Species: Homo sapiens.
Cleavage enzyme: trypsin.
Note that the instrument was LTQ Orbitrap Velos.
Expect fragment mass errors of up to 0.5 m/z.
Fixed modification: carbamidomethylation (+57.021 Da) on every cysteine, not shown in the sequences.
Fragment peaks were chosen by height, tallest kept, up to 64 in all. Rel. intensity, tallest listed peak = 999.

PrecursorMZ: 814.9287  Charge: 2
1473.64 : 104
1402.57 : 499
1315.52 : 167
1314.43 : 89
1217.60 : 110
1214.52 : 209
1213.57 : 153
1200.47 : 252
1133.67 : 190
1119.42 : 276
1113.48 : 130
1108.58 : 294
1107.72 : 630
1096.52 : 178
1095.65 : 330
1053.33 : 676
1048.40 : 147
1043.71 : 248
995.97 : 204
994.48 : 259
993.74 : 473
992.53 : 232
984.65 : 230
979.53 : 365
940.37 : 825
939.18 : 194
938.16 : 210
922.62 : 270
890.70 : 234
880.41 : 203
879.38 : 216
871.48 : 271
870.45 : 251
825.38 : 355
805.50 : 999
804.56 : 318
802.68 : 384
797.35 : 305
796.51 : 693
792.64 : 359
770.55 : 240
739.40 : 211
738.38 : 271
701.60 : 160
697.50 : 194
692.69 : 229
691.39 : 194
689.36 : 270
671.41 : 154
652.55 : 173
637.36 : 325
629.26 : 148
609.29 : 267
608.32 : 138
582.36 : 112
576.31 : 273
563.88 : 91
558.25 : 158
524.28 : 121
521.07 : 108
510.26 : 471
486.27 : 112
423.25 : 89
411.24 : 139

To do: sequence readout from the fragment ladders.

Precursor m/z 814.9287 at 2+ works out to 1627.843 Da neutral mass.

The y series is read from the C-terminus and starts from water plus a proton (19.018):
y? 423.25: +404.23 = a gap that this step does not resolve
y? 510.26: +87.01 = S
y? 609.29: +99.03 = V
y? 738.38: +129.09 = E
y? 825.38: +87.00 = S
y? 940.37: +114.99 = D
y? 1053.33: +112.96 = L/I
y? 1200.47: +147.14 = F
y? 1315.52: +115.05 = D
y? 1402.57: +87.05 = S
The gap from the last y ion to the whole peptide (MH+) is 226.28, which corresponds to a gap consistent with E + P, or L/I + L/I

From the N-terminus, the b series, with one proton (1.007) as its origin:
b? 576.31: +575.30 = a gap that this step does not resolve
b? 689.36: +113.05 = L/I
b? 1119.42: +430.06 = a gap that this step does not resolve

What the steps support is <226.28>SDFLDSEVS<404.23>; they leave the rest open. L = Leu or Ile.

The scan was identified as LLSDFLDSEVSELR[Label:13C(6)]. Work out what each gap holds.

Gap 226.28 -> LL (226.168)
Gap 404.23 -> ELR[Label:13C(6)] (404.248)
Total: 1627.840 Da calculated, 1627.843 Da from the precursor.

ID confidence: high
Interpreted peaks: 411.24 is b4-H2O | 423.25 is y3 | 510.26 is y4 | 558.25 is b5-H2O | 576.31 is b5 | 609.29 is y5 | 671.41 is b6-H2O | 689.36 is b6 | 738.38 is y6 | 805.50 is prec-H2O++ | 825.38 is y7 | 940.37 is y8 | 1053.33 is y9 | 1119.42 is b10 | 1200.47 is y10 | 1315.52 is y11 | 1402.57 is y12